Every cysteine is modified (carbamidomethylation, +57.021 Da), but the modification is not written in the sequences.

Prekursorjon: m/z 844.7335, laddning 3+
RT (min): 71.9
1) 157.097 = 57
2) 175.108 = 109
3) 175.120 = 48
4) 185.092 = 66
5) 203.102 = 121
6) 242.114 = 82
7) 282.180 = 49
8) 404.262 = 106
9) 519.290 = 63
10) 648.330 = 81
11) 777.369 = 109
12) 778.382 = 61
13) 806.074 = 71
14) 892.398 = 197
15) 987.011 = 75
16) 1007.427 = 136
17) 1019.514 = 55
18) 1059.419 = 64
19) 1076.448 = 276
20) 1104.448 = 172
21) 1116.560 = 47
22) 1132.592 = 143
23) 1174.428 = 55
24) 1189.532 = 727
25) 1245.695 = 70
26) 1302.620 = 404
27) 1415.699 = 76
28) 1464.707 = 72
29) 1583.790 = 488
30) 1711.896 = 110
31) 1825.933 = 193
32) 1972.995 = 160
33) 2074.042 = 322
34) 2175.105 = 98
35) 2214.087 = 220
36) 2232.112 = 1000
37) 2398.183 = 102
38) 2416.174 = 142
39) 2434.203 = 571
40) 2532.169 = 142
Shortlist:
1) TTGTTFNKPALLLS(ph)DDEEDTKR | firm
Modified residues: phosphorylation on S14
Molecular formula: C104H171N28O43P
Calculated monoisotopic mass: 2531.1792 Da
Share of listed intensity explained: 79%
Backbone bonds with an ion: 12 of 21
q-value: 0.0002
Measured neutral mass: 2531.179 Da
Order not shown by the fragments: G3-A10, T20-K21
Assigned peaks:
- y1 +R, 175.120
- y3 +TK, 404.262
- y4 +D, 519.290
- y5 +E, 648.330
- y6 +E, 777.369
- y7 +D, 892.398
- y8 +D, 1007.427
- y9 +S(ph), 1174.428
- b2 +TT, 203.102
- b10, 1019.514
- b11 +L, 1132.592
- b12 +L, 1245.695
- y9-H3PO4, 1076.448
- y10-H3PO4, 1189.532
- y11-H3PO4, 1302.620
- y12-H3PO4, 1415.699
- y14-H3PO4, 1583.790
- y15-H3PO4, 1711.896
- y16-H3PO4, 1825.933
- y17-H3PO4, 1972.995
- y17-H3PO4++, 987.011
- y18-H3PO4, 2074.042
- y19-H3PO4, 2175.105
- y20-H3PO4, 2232.112
- y20-H3PO4++, 1116.560
- b2-H2O, 185.092
- b3-H2O, 242.114
- a2, 175.108
- p, 2532.169
- int PAL, 282.180

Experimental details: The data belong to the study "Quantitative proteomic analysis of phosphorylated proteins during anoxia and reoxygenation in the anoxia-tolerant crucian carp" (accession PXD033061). The specimen is from Carassius carassius. Recorded for this sample: material: brain; extract: phosphopeptides (TiO2 enrichment). Proteins were digested with trypsin. The instrument used was Q Exactive.